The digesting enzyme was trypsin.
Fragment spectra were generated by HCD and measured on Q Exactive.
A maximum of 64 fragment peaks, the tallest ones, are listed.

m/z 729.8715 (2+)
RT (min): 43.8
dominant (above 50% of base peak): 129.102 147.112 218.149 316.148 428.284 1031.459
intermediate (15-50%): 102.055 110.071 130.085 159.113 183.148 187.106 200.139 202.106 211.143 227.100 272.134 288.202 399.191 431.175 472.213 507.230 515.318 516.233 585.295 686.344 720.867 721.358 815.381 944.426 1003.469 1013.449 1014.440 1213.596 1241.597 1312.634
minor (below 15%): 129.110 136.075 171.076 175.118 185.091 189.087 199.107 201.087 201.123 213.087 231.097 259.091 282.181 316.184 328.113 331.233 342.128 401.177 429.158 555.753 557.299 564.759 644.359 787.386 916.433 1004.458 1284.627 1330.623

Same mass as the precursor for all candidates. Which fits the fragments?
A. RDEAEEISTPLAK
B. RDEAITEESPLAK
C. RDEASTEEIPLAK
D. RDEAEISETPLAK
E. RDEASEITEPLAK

It is B, RDEAITEESPLAK. Matched fragment ions of the b and y series: 12 for A, 18 for B, 12 for C, 12 for D and 12 for E.

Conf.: very strong, 99%
Matched peaks: 147.112 (y1), 218.149 (y2), 331.233 (y3), 428.284 (y4), 515.318 (y5), 644.359 (y6), 272.134 (b2), 401.177 (b3), 472.213 (b4), 585.295 (b5), 686.344 (b6), 815.381 (b7), 944.426 (b8), 1031.459 (b9), 516.233 (b9²⁺), 564.759 (b10²⁺), 1241.597 (b11), 1312.634 (b12), 129.102 (y1-H2O), 130.085 (y1-NH3), 200.139 (y2-H2O), 201.123 (y2-NH3), 1284.627 (y12-H2O), 399.191 (b7-H2O²⁺), 1013.449 (b9-H2O), 1014.440 (b9-NH3), 507.230 (b9-H2O²⁺), 555.753 (b10-H2O²⁺), 557.299 (a5), 787.386 (a7), 916.433 (a8), 1003.469 (a9), 1213.596 (a11), 720.867 (prec-H2O²⁺), 721.358 (prec-NH3²⁺), 183.148 (int(PL-CO)), 185.091 (int(SP)), 201.087 (int(EA)), 211.143 (int(PL)), 213.087 (int(TE-H2O)), 231.097 (int(TE)), 259.091 (int(EE)), 282.181 (int(PLA)), 102.055 (immonium E)